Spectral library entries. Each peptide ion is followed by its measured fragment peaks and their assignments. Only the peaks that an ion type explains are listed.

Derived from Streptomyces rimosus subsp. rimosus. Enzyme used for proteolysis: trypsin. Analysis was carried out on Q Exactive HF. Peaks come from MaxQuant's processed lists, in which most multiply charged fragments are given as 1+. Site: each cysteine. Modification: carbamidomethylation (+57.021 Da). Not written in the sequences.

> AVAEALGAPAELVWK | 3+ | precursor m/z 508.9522
mz=129.1026 int=51.7 <y_1-H2O>
mz=130.0865 int=13.7 <y_1-NH3>
mz=143.1182 int=61.9 <a_2>
mz=147.1131 int=31.9 <y_1>
mz=159.0914 int=20.4 <imm W>
mz=171.1131 int=37.0 <b_2>
mz=242.1504 int=18.3 <b_3>
mz=333.1925 int=27.6 <y_2>
mz=674.3879 int=25.3 <y_5>
mz=745.4231 int=24.1 <y_6>
mz=842.4791 int=100.0 <y_7>
Match probability: 0.99

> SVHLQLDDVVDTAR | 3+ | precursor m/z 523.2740
mz=110.0718 int=89.3 <imm H>
mz=169.0967 int=15.5 <b_2-H2O>
mz=175.1194 int=83.9 <y_1>
mz=246.1560 int=26.2 <y_2>
mz=324.1669 int=29.4 <b_3>
mz=347.2049 int=51.6 <y_3>
mz=437.2530 int=19.9 <b_4>
mz=462.2315 int=84.1 <y_4>
mz=561.3002 int=100.0 <y_5>
mz=565.3082 int=29.2 <b_5>
mz=908.4498 int=54.3 <b_8>
Match probability: 0.99

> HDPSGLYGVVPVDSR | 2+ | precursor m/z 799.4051
mz=110.0719 int=48.5 <imm H>
mz=136.0753 int=7.1 <imm Y>
mz=171.1132 int=4.7 <int(GL)>
mz=175.1194 int=26.8 <y_1>
mz=225.0998 int=4.4 <a_2>
mz=235.0835 int=5.3 <b_2-H2O>
mz=253.0939 int=88.2 <b_2>
mz=262.1518 int=42.8 <y_2>
mz=573.3024 int=11.2 <y_5>
mz=607.2846 int=6.6 <b_6>
mz=672.3721 int=6.9 <y_6>
mz=770.3543 int=4.9 <b_7>
mz=828.4556 int=14.1 <y_8>
mz=991.5263 int=11.4 <y_9>
mz=1025.5151 int=5.9 <b_10>
mz=1161.6243 int=6.0 <y_11>
mz=1345.7156 int=100.0 <y_13>
mz=1460.7429 int=5.3 <y_14>
Match probability: 0.99